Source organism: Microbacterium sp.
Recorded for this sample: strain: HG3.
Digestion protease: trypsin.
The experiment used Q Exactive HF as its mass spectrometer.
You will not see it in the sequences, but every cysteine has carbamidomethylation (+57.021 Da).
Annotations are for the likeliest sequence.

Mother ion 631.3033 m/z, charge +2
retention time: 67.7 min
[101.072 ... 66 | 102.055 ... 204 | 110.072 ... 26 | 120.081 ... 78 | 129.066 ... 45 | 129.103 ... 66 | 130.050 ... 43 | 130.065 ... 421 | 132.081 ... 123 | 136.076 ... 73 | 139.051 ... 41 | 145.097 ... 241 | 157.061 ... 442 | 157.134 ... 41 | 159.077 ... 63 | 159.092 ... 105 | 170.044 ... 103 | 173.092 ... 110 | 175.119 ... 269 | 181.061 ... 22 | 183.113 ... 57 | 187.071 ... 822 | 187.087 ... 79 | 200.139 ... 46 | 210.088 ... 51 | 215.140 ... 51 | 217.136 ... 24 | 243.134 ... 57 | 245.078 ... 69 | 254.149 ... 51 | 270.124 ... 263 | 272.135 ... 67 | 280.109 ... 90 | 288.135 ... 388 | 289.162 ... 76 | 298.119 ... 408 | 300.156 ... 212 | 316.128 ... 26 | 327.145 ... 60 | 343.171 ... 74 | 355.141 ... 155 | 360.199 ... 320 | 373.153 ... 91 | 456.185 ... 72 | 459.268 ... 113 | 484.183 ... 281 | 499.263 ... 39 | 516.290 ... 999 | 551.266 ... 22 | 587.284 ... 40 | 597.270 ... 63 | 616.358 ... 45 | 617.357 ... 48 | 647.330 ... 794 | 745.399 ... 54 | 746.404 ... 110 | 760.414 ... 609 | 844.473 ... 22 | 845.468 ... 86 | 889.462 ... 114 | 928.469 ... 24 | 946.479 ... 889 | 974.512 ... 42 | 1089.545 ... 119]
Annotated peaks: a1 (102.055), internal-GE-CO (159.077), imm. W (159.092), y1 (175.119), internal-GE (187.071), internal-EL-CO (215.140), internal-EL (243.134), y2-NH3 (272.135), a2 (288.135), y2 (289.162), b2-H2O (298.119), internal-GEL (300.156), b2 (316.128), y3-NH3 (343.171), b3-H2O (355.141), y3 (360.199), b3 (373.153), y4 (459.268), b4-H2O (484.183), y5-NH3 (499.263), y5 (516.290), b5-H2O (597.270), y6 (647.330), y7 (760.414), y8 (889.462), y9-H2O (928.469), y9 (946.479)
First choice: EWGELMGVANR
How sure: 99%
Lower-ranked matches: none close
Calculated monoisotopic mass: 1260.5921 Da
Precursor mass error: -0.0 ppm
Share of listed intensity explained: 68%
Measured neutral mass: 1260.592 Da